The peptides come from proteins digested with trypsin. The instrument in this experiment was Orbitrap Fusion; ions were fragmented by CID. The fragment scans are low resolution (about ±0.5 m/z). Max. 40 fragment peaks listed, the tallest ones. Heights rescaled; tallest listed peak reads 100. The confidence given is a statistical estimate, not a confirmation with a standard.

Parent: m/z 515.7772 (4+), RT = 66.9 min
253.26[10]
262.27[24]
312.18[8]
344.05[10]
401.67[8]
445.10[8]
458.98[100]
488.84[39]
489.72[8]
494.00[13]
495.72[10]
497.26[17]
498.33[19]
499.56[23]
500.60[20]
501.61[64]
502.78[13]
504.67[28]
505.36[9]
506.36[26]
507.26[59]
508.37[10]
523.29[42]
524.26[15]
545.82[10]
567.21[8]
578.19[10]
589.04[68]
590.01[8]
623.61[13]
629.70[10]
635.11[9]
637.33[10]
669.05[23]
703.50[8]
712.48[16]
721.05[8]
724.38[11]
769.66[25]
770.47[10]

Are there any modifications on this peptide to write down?
Yes, a TMT 6/10/11-plex tag on the N-terminus, a TMT 6/10/11-plex tag on K1 and carbamidomethylation on C7.

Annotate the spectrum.
- y4^2, 262.27
- y2, 312.18
- b3^2, 401.67
- b4^2, 458.98
- y4-18, 505.36
- y4, 523.29
- y4 M+1, 524.26
- b6^2, 589.04
- y10^2 or b12^3, 629.70
- y5, 637.33
- b7^2, 669.05
- b8-18^2, 703.50
- b8^2, 712.48
- y6, 724.38
- b9^2, 769.66

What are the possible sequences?
[TMT6plex]-K[TMT6plex]TNNIFC[Carbamidomethyl]SNPNHR 0.99

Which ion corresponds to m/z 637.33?
The m/z 637.33 peak is y5, meaning the last 5 residues (NPNHR), charge 1+.